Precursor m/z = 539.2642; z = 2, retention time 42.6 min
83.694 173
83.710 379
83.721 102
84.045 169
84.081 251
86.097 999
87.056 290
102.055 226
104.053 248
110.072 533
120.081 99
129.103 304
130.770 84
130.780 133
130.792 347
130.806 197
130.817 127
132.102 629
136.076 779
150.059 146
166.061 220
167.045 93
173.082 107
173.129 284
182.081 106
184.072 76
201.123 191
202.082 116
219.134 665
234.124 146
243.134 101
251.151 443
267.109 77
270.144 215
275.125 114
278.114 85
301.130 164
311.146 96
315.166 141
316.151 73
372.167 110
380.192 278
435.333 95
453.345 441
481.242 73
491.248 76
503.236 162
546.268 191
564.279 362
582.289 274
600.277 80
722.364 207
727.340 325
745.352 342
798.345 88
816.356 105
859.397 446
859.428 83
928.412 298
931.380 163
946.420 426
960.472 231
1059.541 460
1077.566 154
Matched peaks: 84.045 imm. E-H2O | 86.097 imm. L/I | 87.056 imm. N | 102.055 imm. E | 110.072 imm. H | 132.102 y1 | 136.076 imm. Y | 184.072 internal NS-H2O | 201.123 y2-H2O | 202.082 internal NS | 219.134 y2 | 251.151 b2 | 267.109 internal HE | 278.114 internal YN | 315.166 y3-H2O | 316.151 y3-NH3 | 380.192 b3 | 481.242 b4 | 564.279 b5-H2O | 582.289 b5 | 727.340 b6-H2O | 745.352 b6 | 859.397 b7 | 928.412 b8-H2O | 946.420 b8
Candidate: IHETTYNSI (almost certain)
PTMs: none | Monoisotopic mass: 1076.5138 Da | Intensity explained: 55% | Observed mass: 1076.514 Da | Order not shown by the fragments: I1-H2

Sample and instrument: Organism: Homo sapiens. Sample details: material: lung tumor tissue; clinical group: non-small cell lung carcinoma; extract: MHC class I immunoprecipitation (W6/32), eluted peptides. Which protease was used? None; the peptides were measured undigested. Instrument = orbitrap.